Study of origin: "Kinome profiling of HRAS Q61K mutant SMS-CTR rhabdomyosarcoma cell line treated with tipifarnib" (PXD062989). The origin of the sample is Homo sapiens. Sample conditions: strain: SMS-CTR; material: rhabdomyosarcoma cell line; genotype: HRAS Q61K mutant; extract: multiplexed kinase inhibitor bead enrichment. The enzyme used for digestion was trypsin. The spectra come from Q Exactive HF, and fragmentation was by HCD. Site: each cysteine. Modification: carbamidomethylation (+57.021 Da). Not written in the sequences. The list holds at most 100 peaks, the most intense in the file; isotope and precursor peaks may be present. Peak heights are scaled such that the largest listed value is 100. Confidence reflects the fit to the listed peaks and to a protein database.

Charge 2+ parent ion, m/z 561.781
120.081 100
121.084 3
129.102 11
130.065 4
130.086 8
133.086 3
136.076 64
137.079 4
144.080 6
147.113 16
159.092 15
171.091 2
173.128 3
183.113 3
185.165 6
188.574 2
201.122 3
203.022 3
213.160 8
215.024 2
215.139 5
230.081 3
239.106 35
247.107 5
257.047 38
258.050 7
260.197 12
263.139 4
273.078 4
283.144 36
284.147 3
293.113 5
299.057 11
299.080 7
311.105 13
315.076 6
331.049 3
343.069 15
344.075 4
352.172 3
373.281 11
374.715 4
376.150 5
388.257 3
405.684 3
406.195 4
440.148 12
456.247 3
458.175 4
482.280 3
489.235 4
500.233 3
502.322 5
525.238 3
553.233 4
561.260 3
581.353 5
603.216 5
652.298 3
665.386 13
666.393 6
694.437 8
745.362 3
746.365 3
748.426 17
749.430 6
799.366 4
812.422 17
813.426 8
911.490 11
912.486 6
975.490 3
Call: FYM(+15.99)YELLK, 50% or FYM(+15.99)YEILK, 50%
Neutral mass: 1121.547 Da
Peak labels for the leading candidate:
immonium F	120.081
immonium F 13C	121.084
y(1)-H2O	129.102
y(1)-NH3	130.086
immonium Y	136.076
immonium Y 13C	137.079
y(1)	147.113
y(2)	260.197
a(2)	283.144
a(2) 13C	284.147
int YE	293.113
int YM(+15.99)	311.105
y(3)	373.281
int YEL	406.195
int M(+15.99)YE	440.148
b(3)	458.175
y(4)	502.322
int M(+15.99)YEL	553.233
int YM(+15.99)YE	603.216
y(5)	665.386
y(5) 13C	666.393
y(6)-CH4SO	748.426
y(6)-CH4SO 13C	749.430
b(6)-CH4SO	799.366
y(6)	812.422
y(6) 13C	813.426
y(7)-CH4SO	911.490
y(7)-CH4SO 13C	912.486
y(7)	975.490